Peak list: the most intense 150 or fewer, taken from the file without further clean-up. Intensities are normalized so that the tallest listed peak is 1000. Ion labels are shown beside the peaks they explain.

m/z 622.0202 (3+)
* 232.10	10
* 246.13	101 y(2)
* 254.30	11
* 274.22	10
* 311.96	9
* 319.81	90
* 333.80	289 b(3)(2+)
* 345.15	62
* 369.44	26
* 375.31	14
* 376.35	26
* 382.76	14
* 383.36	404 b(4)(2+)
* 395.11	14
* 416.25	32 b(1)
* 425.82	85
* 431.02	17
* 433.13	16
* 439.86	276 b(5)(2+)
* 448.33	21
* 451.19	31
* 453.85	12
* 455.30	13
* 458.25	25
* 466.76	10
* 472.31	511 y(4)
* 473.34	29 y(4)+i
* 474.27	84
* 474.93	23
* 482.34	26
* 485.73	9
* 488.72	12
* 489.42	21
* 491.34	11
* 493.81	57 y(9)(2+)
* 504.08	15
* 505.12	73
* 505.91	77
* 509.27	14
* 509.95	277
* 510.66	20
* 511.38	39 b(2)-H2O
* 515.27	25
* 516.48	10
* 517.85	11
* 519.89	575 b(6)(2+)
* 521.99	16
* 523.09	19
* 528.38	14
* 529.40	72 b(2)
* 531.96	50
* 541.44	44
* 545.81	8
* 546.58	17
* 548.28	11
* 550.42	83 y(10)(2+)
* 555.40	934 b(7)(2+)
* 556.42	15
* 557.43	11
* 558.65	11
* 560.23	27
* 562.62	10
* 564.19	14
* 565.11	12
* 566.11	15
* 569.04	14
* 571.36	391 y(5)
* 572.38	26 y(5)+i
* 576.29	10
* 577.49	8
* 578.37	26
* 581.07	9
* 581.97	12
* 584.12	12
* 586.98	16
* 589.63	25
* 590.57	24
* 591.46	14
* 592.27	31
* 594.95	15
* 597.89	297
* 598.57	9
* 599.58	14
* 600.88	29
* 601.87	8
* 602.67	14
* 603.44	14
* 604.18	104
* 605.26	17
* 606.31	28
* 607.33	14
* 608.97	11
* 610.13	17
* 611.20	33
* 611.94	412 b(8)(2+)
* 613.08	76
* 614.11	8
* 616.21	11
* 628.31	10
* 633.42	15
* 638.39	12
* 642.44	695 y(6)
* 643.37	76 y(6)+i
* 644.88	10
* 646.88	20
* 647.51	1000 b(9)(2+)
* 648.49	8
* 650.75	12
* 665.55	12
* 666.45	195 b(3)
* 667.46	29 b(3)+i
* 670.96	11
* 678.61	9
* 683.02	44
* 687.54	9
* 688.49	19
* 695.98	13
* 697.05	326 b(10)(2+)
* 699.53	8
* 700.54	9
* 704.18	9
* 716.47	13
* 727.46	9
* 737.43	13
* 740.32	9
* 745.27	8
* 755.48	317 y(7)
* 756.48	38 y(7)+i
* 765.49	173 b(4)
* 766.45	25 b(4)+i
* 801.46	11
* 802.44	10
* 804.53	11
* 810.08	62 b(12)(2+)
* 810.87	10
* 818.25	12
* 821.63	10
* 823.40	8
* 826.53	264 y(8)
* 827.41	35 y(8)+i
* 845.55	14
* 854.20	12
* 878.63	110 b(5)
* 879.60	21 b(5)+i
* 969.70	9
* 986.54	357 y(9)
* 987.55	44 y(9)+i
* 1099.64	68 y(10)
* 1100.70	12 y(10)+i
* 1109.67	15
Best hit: [TMT6plex]-WIHVIC[Carbamidomethyl]AIAVPEAR
Estimated confidence: 99%
Precursor mass error: -0.2 ppm
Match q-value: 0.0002
From protein: Lysine-specific demethylase 4B (KDM4B, O94953)
Organism: Homo sapiens
Precursor neutral mass: 1863.039 Da

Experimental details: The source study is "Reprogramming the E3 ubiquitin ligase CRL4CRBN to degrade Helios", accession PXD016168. The sample is from Homo sapiens. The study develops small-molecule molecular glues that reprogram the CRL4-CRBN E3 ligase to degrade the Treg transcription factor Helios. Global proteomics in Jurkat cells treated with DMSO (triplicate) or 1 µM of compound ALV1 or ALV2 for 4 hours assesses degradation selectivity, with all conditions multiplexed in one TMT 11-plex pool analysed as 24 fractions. Sample conditions: run type: fraction series; strain: Jurkat; material: cells; health: T-cell acute lymphoblastic leukemia cell line; time: 4 hours; tmt channels: vehicle (DMSO) x3, ALV1 1 µM, ALV2 1 µM; fraction: 16. Enzyme: trypsin. Note that the data were acquired on Orbitrap Fusion Lumos with CID fragmentation. Fragment tolerance: 0.5 m/z.